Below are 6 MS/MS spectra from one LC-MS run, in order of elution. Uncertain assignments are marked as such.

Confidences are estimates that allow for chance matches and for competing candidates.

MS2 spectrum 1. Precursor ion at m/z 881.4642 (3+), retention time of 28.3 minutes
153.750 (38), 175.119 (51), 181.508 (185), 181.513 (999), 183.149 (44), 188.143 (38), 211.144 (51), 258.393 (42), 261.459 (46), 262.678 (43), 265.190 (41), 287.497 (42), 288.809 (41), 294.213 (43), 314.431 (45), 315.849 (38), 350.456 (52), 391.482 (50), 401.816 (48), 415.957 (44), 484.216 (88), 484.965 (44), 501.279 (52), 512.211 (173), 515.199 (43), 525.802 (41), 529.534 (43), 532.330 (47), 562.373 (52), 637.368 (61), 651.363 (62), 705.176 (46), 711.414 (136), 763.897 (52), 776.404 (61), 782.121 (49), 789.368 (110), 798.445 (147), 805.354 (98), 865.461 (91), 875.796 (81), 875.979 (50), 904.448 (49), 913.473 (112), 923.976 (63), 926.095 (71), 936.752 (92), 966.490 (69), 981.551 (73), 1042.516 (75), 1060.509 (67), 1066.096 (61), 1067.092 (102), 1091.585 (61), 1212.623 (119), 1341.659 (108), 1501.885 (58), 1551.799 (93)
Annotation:
y1 +R	175.119
y5	501.279
y7 +PL	711.414
y8 +S	798.445
y9 +D	913.473
y10 +E	1042.516
y12 +GL	1212.623
y13 +E	1341.659
y15 +PL	1551.799
y15^2	776.404
y21^2	1066.096
b5	512.211
b11	1091.585
b13^2 +PL	651.363
b17^2	865.461
b19^2 +DS	966.490
a5	484.216
precursor-17^3	875.796
Sequences that fit:
* STEGHPAGLKLPLEGLEDSPLSPAAR [high]
Calculated monoisotopic mass: 2641.3711 Da
Explained intensity: 34%
Bond coverage: 10 of 25
Neutral mass: 2641.371 Da
Order not shown by the fragments: S1-H5, P6-L11, P12-L13, G15-L16, P20-L21, S22-A25

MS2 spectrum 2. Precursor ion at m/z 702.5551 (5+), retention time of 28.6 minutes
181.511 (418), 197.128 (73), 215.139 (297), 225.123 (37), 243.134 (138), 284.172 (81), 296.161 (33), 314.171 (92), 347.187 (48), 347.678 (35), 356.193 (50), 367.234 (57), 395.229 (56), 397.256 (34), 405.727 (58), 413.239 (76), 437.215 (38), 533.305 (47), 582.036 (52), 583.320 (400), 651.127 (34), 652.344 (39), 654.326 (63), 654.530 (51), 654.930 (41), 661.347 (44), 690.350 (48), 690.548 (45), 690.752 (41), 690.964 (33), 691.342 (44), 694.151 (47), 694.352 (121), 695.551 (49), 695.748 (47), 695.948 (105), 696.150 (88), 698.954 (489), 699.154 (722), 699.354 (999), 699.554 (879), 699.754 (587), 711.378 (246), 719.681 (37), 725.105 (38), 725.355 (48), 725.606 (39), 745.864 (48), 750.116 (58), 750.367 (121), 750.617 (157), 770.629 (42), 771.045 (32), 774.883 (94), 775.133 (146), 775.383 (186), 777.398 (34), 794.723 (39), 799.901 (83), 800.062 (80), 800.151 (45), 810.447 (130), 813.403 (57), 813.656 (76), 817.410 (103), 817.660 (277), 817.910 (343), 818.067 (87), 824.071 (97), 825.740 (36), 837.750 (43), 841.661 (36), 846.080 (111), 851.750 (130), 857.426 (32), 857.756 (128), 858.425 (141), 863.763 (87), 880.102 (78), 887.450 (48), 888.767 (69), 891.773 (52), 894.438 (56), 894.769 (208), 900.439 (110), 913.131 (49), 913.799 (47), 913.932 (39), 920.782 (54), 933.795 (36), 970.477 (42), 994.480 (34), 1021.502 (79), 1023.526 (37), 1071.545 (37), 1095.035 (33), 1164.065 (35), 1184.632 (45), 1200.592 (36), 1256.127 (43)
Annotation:
y2 +HK	284.172
y3 +L	397.256
y5 +GE	583.320
y6 +Q	711.378
y6^2	356.193
y7 +V	810.447
y7^2	405.727
y9^3 +TQ	347.187
y17^2	913.932
y18^2 +L	970.477
y22^3	813.403
b2 +EI	243.134
b3 +A	314.171
b4 +V	413.239
b10	1071.545
b11 +L	1184.632
b12^2 +H	661.347
b23^3	824.071
b24^3 +T	857.756
b25^3 +Q	900.439
y6-17	694.352
y6-17^2	347.678
b2-18	225.123
b3-18	296.161
b4-18	395.229
b12-18^2	652.344
a2	215.139
precursor-18^5	698.954
precursor-17^5	699.154
internal GELH	437.215
precursor-17^5 isotope	699.354
precursor-17^5 2nd isotope	699.554
precursor-17^5 3rd isotope	699.754
Sequences that fit:
* EIAVVTHSSFLHFTLSC(cam)FGHGAATQVQGELHK [high]
Calculated monoisotopic mass: 3507.7358 Da
Explained intensity: 55%
Bond coverage: 15 of 31
Neutral mass: 3507.739 Da
Order not shown by the fragments: E1-I2, V5-F10, F13-T14, S16-A23, G28-E29, H31-K32

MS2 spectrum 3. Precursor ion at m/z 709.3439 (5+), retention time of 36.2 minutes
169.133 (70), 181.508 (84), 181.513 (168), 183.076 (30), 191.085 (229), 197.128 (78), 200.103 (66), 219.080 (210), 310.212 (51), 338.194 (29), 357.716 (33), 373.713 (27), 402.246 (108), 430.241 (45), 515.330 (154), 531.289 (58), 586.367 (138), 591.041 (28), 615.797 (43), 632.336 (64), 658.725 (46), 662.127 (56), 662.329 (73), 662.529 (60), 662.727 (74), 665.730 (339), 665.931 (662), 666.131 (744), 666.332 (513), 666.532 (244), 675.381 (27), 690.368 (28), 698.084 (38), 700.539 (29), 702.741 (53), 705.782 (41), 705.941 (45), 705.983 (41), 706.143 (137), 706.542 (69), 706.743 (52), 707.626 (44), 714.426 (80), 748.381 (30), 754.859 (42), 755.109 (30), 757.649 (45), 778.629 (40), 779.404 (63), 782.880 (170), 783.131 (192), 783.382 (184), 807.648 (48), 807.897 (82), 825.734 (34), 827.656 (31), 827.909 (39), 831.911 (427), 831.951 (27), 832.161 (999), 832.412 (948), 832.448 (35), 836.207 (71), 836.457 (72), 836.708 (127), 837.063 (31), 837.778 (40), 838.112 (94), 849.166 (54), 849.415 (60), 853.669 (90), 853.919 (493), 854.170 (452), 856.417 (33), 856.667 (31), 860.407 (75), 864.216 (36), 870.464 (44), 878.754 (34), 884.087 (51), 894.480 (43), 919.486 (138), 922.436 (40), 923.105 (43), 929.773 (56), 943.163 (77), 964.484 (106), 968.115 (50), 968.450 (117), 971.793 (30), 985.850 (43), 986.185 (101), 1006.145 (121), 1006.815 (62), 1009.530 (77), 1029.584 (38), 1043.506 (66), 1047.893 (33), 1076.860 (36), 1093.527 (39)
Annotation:
y4	430.241
y5 +T	531.289
y6 +T	632.336
y7 +F	779.404
y10 +ENA	1093.527
y11^2 +H	615.797
y17^2	968.450
y24^3	884.087
y25^3 +H	929.773
y26^3 +D	968.115
y28^3 +LI	1043.506
y30^5 +PV	665.730
b2 +MS	219.080
b9	964.484
b23^3	860.407
a2	191.085
precursor-17^5	705.941
y30^5 isotope	665.931
y30^5 2nd isotope	666.131
y30^5 3rd isotope	666.332
precursor-17^5 isotope	706.143
Sequences that fit:
* MSPVLIDHAAGFRPDAFVC(cam)LDHENAFTTGPTR [high]
Calculated monoisotopic mass: 3541.6871 Da
Explained intensity: 31%
Bond coverage: 14 of 31
Neutral mass: 3541.683 Da
Order not shown by the fragments: M1-S2, P3-V4, A10-D15, A16-D21, N24-A25, G29-R32
Probably co-isolated: AQNEQLKTELLLENKFSVRPGDPFAQALINR, 5+, precursor 708.79. Ions: b2 200.103, y3 402.246, y4 515.330, y5 586.367, y6 714.426, y9 1029.584

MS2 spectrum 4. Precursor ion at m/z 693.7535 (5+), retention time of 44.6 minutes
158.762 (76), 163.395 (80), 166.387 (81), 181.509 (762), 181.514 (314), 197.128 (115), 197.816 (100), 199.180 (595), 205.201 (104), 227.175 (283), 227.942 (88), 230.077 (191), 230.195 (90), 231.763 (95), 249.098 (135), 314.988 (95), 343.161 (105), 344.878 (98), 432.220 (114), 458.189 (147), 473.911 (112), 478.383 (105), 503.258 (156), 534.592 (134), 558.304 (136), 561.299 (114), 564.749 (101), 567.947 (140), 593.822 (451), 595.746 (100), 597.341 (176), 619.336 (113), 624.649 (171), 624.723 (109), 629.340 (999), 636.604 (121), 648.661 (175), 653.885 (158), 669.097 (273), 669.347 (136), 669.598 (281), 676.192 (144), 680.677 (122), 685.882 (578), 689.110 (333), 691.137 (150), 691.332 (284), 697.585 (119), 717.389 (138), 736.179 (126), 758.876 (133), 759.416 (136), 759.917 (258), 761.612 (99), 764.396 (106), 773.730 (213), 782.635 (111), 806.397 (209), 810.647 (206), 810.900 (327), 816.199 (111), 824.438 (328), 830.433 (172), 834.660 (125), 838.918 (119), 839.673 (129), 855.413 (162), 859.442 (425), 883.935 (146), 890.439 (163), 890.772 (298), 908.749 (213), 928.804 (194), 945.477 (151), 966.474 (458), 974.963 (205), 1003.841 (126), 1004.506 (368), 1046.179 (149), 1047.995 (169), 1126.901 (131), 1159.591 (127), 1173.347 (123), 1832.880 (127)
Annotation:
y9^2	558.304
y10^2 +A	593.822
y11^2 +A	629.340
y12^2 +L	685.882
y13^2 +F	759.416
y26^3	1003.841
b2 +IL	227.175
b18^2	1047.995
y11-64^2	597.341
y12-64^2	653.885
a2	199.180
internal LND	343.161
internal NDID	458.189
Sequences that fit:
* ILNDIDLDGNSKIDYEEFLAATM(ox)HLNKLSR [low]
Neutral mass: 3463.731 Da

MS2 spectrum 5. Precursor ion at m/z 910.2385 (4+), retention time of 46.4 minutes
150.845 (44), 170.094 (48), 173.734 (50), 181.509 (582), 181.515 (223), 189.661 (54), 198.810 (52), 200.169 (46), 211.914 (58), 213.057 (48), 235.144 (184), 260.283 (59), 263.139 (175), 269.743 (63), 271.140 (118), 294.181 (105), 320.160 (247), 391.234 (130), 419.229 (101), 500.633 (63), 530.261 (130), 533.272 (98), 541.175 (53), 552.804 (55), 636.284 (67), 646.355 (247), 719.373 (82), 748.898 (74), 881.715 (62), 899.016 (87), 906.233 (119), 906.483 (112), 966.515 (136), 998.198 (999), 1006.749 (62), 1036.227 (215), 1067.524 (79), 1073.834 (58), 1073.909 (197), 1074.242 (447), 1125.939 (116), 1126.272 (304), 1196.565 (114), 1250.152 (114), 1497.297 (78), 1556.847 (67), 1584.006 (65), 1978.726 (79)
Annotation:
y2 +FK	294.181
y10	1067.524
y11 +E	1196.565
y13^2 +LK	719.373
y23^2	1250.152
y28^3	998.198
y30^3 +NI	1073.909
y32^3 +GV	1125.939
b2 +VY	263.139
b3 +G	320.160
b4 +V	419.229
b5 +N	533.272
b6 +I	646.355
a2	235.144
a4	391.234
internal GVN	271.140
y30^3 isotope	1074.242
y32^3 isotope	1126.272
Sequences that fit:
* VYGVNIPPLSVLHGKVETPAELKEAC(cam)AAIATDFK [high]
Calculated monoisotopic mass: 3636.9226 Da
Explained intensity: 57%
Bond coverage: 10 of 33
Neutral mass: 3636.925 Da
Order not shown by the fragments: V1-Y2, P7-V11, L12-E21, L22-K23, A25-D32, F33-K34

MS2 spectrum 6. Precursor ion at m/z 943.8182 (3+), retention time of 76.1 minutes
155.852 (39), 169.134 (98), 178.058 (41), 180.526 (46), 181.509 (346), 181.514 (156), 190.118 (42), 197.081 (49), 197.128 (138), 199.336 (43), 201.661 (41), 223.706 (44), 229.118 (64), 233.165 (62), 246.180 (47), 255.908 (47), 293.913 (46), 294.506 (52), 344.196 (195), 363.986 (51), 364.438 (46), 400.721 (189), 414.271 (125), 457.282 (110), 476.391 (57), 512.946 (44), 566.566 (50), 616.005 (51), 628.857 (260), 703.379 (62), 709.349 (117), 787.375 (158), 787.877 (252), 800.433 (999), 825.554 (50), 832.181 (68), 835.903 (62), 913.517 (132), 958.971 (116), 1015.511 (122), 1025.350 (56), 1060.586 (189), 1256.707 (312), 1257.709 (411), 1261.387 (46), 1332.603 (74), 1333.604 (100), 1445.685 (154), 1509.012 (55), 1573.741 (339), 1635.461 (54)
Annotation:
y2 +VK	246.180
y4 +PA	414.271
y7 +GMT	703.379
y8 +P	800.433
y8^2	400.721
y9 +I	913.517
y10 +F	1060.586
y12 +PV	1256.707
y12^2	628.857
b2 +LD	229.118
b11	1332.603
b12 +L	1445.685
b13 +Q	1573.741
b13^2	787.375
b14^2 +P	835.903
b16^2 +VF	958.971
b17^2 +I	1015.511
internal PV-28	169.134
internal PV	197.128
internal PVF	344.196
internal PVFI	457.282
b13^2 isotope	787.877
y12 isotope	1257.709
b11 isotope	1333.604
Sequences that fit:
* LDLSWFNHDFGLQPVFIPGMTPAVK [high]
Calculated monoisotopic mass: 2828.4360 Da
Explained intensity: 72%
Bond coverage: 11 of 24
Neutral mass: 2828.433 Da
Order not shown by the fragments: L1-D2, L3-G11, G19-T21, P22-A23, V24-K25

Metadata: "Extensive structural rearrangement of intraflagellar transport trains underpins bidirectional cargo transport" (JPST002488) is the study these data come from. Material from Chlamydomonas reinhardtii was analysed. The study determines the structure of retrograde intraflagellar transport trains in Chlamydomonas cilia using cryo-electron tomography and in situ cross-linking mass spectrometry. Cilia from a temperature-sensitive dynein-2 mutant, shifted to the restrictive temperature to enrich retrograde trains, were cross-linked with DSSO during deciliation. Size-exclusion fractions of the digest were analysed by LC-MS in two independent preparations. Digestion enzyme: trypsin. Spectra from Orbitrap Eclipse.